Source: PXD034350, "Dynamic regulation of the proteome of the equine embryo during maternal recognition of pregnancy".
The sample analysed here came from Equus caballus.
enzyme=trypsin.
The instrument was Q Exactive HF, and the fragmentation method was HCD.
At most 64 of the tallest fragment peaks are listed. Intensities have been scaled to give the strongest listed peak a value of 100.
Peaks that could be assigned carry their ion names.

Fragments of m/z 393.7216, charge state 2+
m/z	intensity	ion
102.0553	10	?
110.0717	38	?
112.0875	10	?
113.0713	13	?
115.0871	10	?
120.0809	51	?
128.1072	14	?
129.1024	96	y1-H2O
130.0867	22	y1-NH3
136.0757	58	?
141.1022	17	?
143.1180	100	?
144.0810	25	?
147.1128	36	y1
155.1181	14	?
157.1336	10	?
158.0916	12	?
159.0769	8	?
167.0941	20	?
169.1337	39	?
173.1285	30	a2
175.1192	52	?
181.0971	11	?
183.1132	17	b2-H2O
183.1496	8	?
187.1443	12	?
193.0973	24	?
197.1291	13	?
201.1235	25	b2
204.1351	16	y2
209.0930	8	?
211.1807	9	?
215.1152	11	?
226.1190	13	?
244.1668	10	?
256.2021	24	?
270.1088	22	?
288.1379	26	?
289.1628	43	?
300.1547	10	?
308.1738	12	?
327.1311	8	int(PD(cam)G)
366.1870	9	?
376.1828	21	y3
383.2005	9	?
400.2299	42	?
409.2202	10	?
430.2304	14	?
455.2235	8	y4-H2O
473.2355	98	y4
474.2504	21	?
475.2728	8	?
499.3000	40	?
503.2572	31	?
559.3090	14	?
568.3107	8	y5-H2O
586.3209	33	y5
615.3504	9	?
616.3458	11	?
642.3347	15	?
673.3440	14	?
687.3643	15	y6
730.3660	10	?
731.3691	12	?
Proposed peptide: VTLPD(cam)GK, 90%
Mods: carbamidomethylation on D5 | Calculated mass: 785.4283 Da | Precursor error: +0.4 ppm | Intensity explained: 30% | Bonds covered: 6 of 6 | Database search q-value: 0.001 | Measured neutral mass: 785.429 Da | Order not fixed by the main ion series: none